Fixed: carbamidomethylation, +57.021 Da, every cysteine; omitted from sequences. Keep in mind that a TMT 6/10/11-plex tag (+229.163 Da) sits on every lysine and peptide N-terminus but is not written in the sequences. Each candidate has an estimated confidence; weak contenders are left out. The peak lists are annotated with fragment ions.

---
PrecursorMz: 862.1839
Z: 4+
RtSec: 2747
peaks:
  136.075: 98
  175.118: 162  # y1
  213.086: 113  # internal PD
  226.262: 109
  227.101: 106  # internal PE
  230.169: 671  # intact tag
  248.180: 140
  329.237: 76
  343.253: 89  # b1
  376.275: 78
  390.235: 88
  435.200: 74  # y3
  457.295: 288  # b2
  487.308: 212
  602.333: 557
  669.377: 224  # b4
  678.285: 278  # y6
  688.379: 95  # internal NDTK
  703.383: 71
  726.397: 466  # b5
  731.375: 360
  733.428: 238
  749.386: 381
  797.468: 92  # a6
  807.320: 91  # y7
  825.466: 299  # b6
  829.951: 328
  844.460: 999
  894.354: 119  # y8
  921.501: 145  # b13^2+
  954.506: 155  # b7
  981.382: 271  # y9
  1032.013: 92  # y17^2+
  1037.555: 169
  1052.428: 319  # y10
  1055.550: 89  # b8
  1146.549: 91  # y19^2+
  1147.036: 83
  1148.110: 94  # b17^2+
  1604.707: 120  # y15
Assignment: LNPDGVETVNDTKPELNVASSEGGEMER (prob. 0.99)
Modified residues: only the fixed ones; Cleavages seen: 18 of 27; Organism: Homo sapiens; Observed mass: 3444.706 Da; Residues the ladder does not order: P3-D4, N10-D11, T12-K13, P14-N17, G23-E25, M26-E27

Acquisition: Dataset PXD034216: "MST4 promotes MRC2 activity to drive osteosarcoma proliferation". The sample analysed here came from Homo sapiens. The peptides result from digestion with trypsin. Which instrument and fragmentation? Orbitrap Fusion and HCD.